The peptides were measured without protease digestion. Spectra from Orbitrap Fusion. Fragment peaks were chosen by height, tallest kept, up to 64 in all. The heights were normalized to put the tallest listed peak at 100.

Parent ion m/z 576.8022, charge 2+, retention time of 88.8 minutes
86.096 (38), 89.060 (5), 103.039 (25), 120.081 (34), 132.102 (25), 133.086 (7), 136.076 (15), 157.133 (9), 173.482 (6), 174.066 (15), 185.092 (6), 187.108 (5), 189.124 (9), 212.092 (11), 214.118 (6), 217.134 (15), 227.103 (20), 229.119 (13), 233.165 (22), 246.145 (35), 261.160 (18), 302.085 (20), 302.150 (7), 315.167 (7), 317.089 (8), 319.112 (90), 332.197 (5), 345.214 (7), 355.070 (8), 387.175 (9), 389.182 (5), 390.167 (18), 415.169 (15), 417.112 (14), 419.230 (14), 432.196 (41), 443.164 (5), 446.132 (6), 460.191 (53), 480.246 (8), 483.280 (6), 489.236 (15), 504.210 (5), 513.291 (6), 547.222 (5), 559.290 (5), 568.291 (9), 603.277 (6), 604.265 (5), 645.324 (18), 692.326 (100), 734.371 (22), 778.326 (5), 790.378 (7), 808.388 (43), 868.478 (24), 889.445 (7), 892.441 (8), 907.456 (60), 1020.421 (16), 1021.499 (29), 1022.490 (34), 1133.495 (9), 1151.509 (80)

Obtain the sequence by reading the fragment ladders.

In neutral form, the 2+ precursor at m/z 576.8022 has a mass of 1151.590 Da.

From the C-terminus, the y series, with water plus one proton (19.018) as its origin:
y1 132.102: +113.084 = L/I
y2 246.145: +114.043 = N
y3 345.214: +99.069 = V
y ion 734.371: +389.157 = residues left unassigned
y ion 892.441: +158.070 = a mass that would fit A + S, or G + T
Difference between MH+ and the last y ion: 260.16 = a mass that would fit F + L/I

b ladder as read from the N-terminus, with a proton (1.007) as the base:
b2 261.160: +260.153 = a mass that would fit F + L/I
b3 332.197: +71.037 = A
b4 419.230: +87.033 = S
b6 645.324: +226.094 = a mass that would fit E + P
b7 808.388: +163.064 = Y
b8 907.456: +99.068 = V
b9 1021.499: +114.043 = N
MH+ less water exceeds the last b ion by 113.09, corresponding to L/I

These singly charged ions give only part of the sequence: {260.153}AS{226.094}YVNL. Any L could be I.

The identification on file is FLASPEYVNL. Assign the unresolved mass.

260.153 Da is FL, whose residues add up to 260.152.
226.094 Da is PE, whose residues add up to 226.095.
Its calculated mass is 1151.586 Da, and the precursor gives 1151.590.

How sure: secure, 99%
Fragment assignments:
132.10,y1
246.15,y2
345.21,y3
734.37,y6
892.44,y8
261.16,b2
332.20,b3
419.23,b4
645.32,b6
808.39,b7
907.46,b8
1021.50,b9
229.12,y2-NH3
790.38,b7-H2O
889.45,b8-H2O
233.17,a2
568.29,parent-NH3^2
390.17,internal PEY
489.24,internal PEYV
603.28,internal PEYVN
86.10,imm. L/I
120.08,imm. F
136.08,imm. Y